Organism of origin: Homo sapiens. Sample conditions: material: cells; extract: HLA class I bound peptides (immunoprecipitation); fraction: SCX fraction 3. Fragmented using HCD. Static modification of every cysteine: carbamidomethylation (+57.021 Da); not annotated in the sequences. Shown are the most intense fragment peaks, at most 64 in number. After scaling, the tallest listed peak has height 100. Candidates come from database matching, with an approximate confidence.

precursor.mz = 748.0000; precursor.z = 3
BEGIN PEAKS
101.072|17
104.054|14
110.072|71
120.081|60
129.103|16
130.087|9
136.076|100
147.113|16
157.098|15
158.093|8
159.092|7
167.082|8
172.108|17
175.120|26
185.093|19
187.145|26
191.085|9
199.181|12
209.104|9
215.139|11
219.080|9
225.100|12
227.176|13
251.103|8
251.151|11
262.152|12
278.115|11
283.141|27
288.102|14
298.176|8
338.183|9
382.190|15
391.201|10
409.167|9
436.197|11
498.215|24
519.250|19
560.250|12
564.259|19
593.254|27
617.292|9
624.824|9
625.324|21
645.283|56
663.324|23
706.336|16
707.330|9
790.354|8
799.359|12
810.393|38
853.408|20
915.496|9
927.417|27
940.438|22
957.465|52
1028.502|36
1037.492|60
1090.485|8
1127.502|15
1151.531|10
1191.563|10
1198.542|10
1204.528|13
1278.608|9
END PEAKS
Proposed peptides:
- HSCIFPGQYNPSFISDESR picked at isotope +1 - moderate, 80%
- HSCIFPGQYN(deam)PSFISDESR - very low, 10%
Protein match: Protein HEG homolog 1 (HEG1, Q9ULI3); Residues: 1358-1376
Peaks accounted for (top candidate):
175.12 y1
262.15 y2
593.25 y5
706.34 y6
853.41 y7
940.44 y8
1037.49 y9
519.25 y9++
1151.53 y10
225.10 b2
498.22 b4
645.28 b5
799.36 b7
927.42 b8
1090.49 b9
1204.53 b10
158.09 y1-NH3
790.35 y14-NH3++
617.29 a5
157.10 int. PS-CO
167.08 int. PS-H2O
185.09 int. PS
278.12 int. YN
283.14 int. PGQ
560.25 int. PGQYN
101.07 imm. Q
110.07 imm. H
120.08 imm. F
136.08 imm. Y